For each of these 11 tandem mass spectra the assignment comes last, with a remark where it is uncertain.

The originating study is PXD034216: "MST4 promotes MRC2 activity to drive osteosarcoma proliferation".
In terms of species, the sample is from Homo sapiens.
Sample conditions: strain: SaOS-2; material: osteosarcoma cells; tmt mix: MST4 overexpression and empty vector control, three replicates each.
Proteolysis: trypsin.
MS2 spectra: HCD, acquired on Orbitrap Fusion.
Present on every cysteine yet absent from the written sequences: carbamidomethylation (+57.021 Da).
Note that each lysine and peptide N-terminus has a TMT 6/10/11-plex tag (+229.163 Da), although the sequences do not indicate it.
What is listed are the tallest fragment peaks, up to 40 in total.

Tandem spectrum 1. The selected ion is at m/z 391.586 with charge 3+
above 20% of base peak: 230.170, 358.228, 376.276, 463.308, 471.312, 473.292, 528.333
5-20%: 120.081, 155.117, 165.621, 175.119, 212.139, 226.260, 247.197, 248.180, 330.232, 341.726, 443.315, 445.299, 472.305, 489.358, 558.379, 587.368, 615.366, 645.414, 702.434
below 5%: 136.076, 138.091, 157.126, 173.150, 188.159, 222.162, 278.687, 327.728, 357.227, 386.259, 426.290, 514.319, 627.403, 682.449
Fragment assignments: {"y1 +K": 376.276, "y2 +S": 463.308, "y4 +S(-h2o)L": 645.414, "y5 +G": 702.434, "b1 +Q": 358.228, "b2 +L": 471.312, "b3 +G": 528.333, "y2-H2O": 445.299, "y3-H2O": 558.379, "y4-H2O": 627.403, "a1": 330.232, "a2": 443.315, "cleaved tag": 230.170}
Candidate peptides:
1) QLGS(-h2o)LSK (confidence 20%)
2) QLGSLS(-h2o)K (confidence 15%)
3) other (confidence 65%)
Positional isomers that this scan does not fully resolve.

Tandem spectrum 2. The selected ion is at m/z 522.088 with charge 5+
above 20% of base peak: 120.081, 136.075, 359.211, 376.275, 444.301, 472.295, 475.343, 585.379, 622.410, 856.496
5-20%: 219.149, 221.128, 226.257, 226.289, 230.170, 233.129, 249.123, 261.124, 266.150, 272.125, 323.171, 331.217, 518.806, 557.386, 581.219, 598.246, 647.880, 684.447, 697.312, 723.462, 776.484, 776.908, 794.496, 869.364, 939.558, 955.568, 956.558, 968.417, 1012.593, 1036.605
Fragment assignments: {"y1 +K": 376.275, "y2 +V": 475.343, "y3 +F": 622.410, "y5 +AT(-h2o)": 776.484, "y7 +PY": 1036.605, "y7^2": 518.806, "b1 +E": 359.211, "b2 +I": 472.295, "b3 +L": 585.379, "b4 +V": 684.447, "b6 +GD": 856.496, "b7 +V": 955.568, "b8 +G": 1012.593, "b5-H2O": 723.462, "a1": 331.217, "a2": 444.301, "a3": 557.386, "int(PY-CO)": 233.129, "int(PY)": 261.124, "int(VGD)": 272.125, "Imm-F": 120.081, "Imm-Y": 136.075, "cleaved tag": 230.170}
Candidate peptides:
1) EILVGDVGQTVDDPYAT(-h2o)FVK (confidence 25%)
2) EILVGDVGQT(-h2o)VDDPYATFVK (confidence 20%)
3) EILVGDVGQTVD(-h2o)DPYATFVK (confidence 5%)
4) EILVGDVGQTVDD(-h2o)PYATFVK (confidence 5%)
5) other (confidence 45%)
Positional isomers that this scan does not fully resolve.

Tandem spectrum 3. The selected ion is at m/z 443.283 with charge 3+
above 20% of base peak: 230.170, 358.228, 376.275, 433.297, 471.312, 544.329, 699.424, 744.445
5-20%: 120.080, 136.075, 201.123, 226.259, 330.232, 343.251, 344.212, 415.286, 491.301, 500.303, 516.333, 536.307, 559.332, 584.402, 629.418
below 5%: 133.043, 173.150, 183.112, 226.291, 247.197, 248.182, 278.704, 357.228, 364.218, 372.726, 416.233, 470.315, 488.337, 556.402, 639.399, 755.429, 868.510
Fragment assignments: {"y1 +K": 376.275, "y2 +G": 433.297, "y3 +T(-h2o)": 516.333, "y4 +I": 629.418, "y5 +D": 744.445, "y5^2": 372.726, "b1 +Q": 358.228, "b2 +L": 471.312, "b3 +I": 584.402, "b4 +D": 699.424, "y2-H2O": 415.286, "a1": 330.232, "a3": 556.402, "cleaved tag": 230.170}
Candidate peptides:
1) QLIDIT(-h2o)GK (confidence 90%)

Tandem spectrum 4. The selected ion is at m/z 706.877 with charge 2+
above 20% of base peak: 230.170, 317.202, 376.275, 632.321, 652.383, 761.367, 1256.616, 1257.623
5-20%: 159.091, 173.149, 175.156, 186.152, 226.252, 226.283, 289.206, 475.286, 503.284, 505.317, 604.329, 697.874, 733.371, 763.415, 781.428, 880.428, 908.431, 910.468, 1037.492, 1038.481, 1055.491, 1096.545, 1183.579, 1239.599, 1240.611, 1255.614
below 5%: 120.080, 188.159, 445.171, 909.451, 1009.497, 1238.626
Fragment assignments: {"y1 +K": 376.275, "y2 +E": 505.317, "y3 +F": 652.383, "y4 +E": 781.428, "y6 +Q(deam)W": 1096.545, "b1 +S": 317.202, "b3 +Q(deam)W": 632.321, "b4 +E": 761.367, "b5 +F": 908.431, "y4-H2O": 763.415, "a1": 289.206, "a3": 604.329, "a4": 733.371, "prec-H2O^2": 697.874, "int(Q(deam)WE)": 445.171, "Imm-F": 120.080, "Imm-W": 159.091, "cleaved tag": 230.170}
Candidate peptides:
1) SQ(deam)WEFEK (confidence 75%)
2) SWQ(deam)EFEK (confidence 20%)
These differ by one swap of neighbours.

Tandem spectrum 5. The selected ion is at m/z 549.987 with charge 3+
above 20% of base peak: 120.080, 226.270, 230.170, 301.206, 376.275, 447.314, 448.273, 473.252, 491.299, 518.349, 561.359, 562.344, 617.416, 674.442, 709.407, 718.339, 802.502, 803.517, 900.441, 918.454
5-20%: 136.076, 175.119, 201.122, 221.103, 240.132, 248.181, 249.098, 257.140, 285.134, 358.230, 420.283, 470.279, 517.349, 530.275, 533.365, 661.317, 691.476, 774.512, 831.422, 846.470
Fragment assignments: {"y1 +K": 376.275, "y2 +A": 447.314, "y3 +A": 518.349, "y4 +V": 617.416, "b1 +Q": 358.230, "b2 +N(deam)": 473.252, "b3 +G": 530.275, "b4 +M": 661.317, "b5 +G": 718.339, "b6 +L": 831.422, "b7 +S": 918.454, "b7-H2O": 900.441, "cleaved tag": 230.170}
Candidate peptides:
1) QN(deam)GMGLSIVAAK (confidence 99%)

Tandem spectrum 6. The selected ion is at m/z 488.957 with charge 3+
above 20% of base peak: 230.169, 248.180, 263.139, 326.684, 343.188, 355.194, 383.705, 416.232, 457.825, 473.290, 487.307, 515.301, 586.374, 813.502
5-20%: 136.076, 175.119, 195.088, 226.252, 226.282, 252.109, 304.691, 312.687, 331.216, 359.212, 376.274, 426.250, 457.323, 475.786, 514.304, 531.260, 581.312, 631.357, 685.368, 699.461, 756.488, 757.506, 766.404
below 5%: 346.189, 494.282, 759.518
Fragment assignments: {"y1 +K": 376.274, "y2 +N(-nh3)": 473.290, "y3 +I": 586.374, "y4 +L": 699.461, "y5 +G": 756.488, "y6 +G": 813.502, "y7^2 +H": 475.786, "b1 +E": 359.212, "b2 +G": 416.232, "b3 +V": 515.301, "b4^2 +H": 326.684, "b5^2 +G": 355.194, "b6 +G": 766.404, "b6^2": 383.705, "b5-H2O^2": 346.189, "a1": 331.216, "a3": 487.307, "int(HG)": 195.088, "int(HGG)": 252.109, "cleaved tag": 230.169}
Candidate peptides:
1) EGVHGGLIN(-nh3)K (confidence 75%)
2) other (confidence 25%)

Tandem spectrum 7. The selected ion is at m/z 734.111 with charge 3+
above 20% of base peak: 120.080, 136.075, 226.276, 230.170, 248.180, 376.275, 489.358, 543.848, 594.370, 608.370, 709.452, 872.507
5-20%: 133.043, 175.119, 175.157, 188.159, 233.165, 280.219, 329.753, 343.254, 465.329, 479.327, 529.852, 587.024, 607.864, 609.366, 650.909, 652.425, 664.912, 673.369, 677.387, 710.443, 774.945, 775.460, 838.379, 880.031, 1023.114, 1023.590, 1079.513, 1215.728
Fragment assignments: {"y1 +K": 376.275, "y2 +L": 489.358, "y3 +Y": 652.425, "y5 +YG": 872.507, "b5^2": 479.327, "b6^2 +E": 543.848, "b7 +E": 1215.728, "b7^2": 608.370, "b8^2 +L": 664.912, "Imm-Y": 136.075, "cleaved tag": 230.170}
Candidate peptides:
1) KVLGTEELYGYLK (confidence 99%)

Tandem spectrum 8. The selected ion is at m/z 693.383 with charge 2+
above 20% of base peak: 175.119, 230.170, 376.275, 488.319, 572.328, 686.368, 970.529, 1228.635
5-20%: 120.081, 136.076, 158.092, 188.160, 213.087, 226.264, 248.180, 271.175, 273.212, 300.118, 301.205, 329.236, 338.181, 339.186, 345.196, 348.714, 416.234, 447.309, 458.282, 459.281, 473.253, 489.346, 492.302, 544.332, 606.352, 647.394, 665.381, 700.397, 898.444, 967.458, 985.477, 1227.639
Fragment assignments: {"y1 +R": 175.119, "y4 +SLL": 488.319, "y6 +PD": 700.397, "y9 +GVN": 970.529, "b1 +A": 301.205, "b2 +N(deam)": 416.234, "b3 +G": 473.253, "b4 +V": 572.328, "b5 +N": 686.368, "b7 +PD": 898.444, "b8 +S": 985.477, "y1-NH3": 158.092, "y2-NH3": 271.175, "b8-H2O": 967.458, "a1": 273.212, "a4": 544.332, "int(PD)": 213.087, "int(PDS)": 300.118, "cleaved tag": 230.170}
Candidate peptides:
1) AN(deam)GVNPDSLLR (confidence 99%)

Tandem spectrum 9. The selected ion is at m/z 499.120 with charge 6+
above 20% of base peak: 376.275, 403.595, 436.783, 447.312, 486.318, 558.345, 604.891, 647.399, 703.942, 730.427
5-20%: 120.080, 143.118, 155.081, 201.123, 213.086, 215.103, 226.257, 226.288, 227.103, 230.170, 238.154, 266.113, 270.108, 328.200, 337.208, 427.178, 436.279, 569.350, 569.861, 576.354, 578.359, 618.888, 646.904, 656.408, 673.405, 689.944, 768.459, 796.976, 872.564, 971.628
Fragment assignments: none made
Candidate peptides: unidentified

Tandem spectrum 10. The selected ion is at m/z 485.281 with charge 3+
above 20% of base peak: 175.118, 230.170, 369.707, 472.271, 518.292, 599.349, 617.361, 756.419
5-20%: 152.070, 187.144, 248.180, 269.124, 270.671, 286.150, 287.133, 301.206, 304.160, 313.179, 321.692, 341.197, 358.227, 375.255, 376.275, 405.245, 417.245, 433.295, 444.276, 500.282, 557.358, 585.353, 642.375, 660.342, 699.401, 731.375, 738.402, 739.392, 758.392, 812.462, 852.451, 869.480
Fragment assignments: none made
Candidate peptides: unidentified

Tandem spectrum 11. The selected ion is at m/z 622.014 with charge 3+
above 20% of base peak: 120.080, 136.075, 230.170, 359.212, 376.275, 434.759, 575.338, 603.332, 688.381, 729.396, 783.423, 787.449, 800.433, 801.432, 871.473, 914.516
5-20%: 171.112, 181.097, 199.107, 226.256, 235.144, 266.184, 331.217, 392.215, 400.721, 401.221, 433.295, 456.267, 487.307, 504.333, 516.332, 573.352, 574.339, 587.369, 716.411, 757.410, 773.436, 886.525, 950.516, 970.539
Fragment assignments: {"y1 +K": 376.275, "y2 +Q": 504.333, "y3 +S(-h2o)": 573.352, "y4 +D": 688.381, "y5 +V": 787.449, "y6 +Y": 950.516, "b1 +E": 359.212, "b2 +P": 456.267, "b3 +F": 603.332, "b5 +PT": 801.432, "b6 +I": 914.516, "y2-NH3": 487.307, "b5-H2O": 783.423, "a1": 331.217, "a3": 575.338, "a5": 773.436, "a6": 886.525, "int(PT-CO)": 171.112, "int(PT-H2O)": 181.097, "int(PT)": 199.107, "Imm-F": 120.080, "Imm-Y": 136.075, "cleaved tag": 230.170}
Candidate peptides:
1) EPFPTIYVDS(-h2o)QK (confidence 70%)
2) EPFPTIYVD(-h2o)SQK (confidence 20%)
Positional isomers that this scan does not fully resolve.